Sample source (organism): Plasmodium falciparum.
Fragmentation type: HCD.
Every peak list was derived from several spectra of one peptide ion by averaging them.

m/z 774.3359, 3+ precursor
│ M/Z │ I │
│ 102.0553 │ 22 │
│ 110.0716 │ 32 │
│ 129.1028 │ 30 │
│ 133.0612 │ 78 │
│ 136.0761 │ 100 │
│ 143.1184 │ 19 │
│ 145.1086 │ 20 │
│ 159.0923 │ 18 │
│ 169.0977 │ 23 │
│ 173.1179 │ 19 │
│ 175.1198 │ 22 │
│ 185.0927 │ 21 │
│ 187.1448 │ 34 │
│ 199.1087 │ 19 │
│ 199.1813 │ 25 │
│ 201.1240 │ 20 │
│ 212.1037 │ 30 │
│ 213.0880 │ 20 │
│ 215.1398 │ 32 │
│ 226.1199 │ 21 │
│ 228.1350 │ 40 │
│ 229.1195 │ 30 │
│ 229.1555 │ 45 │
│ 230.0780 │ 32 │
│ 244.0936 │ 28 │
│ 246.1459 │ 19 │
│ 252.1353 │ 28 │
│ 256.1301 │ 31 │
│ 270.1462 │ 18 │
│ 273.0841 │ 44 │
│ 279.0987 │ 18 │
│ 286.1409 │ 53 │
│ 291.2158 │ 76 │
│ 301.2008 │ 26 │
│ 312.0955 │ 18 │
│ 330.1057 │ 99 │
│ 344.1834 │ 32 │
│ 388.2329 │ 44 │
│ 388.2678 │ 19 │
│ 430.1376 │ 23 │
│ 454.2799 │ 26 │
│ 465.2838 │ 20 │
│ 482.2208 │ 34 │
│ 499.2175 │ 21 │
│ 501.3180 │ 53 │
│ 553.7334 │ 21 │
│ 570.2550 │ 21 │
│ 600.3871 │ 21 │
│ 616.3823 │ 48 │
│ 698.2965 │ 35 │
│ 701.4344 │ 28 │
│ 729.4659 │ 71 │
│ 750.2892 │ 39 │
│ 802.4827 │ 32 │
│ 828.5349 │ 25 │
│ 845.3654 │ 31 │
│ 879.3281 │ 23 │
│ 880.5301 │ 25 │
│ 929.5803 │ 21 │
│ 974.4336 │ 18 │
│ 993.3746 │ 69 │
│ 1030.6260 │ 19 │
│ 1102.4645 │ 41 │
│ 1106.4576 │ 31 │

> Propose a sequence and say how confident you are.
[iTRAQ4plex]-SEC[Carbamidomethyl]NDENLIEQFTDC[Carbamidomethyl]FR (prob. 99%)

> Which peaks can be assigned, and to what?
- Imm-E, 102.0553
- tag ion, 145.1086
- y(1)+, 175.1198
- y(3)+, 482.2208
- y(5)+, 698.2965
- b(5)+, 750.2892
- y(6)+, 845.3654
- b(6)+, 879.3281
- b(7)+, 993.3746
- y(8)+, 1102.4645
- b(8)+, 1106.4576

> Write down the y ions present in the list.
y1, y3, y5, y6 and y8.

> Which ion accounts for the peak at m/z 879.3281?
Peak at m/z 879.3281, assigned b(6)+: the first 6 residues (SECNDE), charge 1+.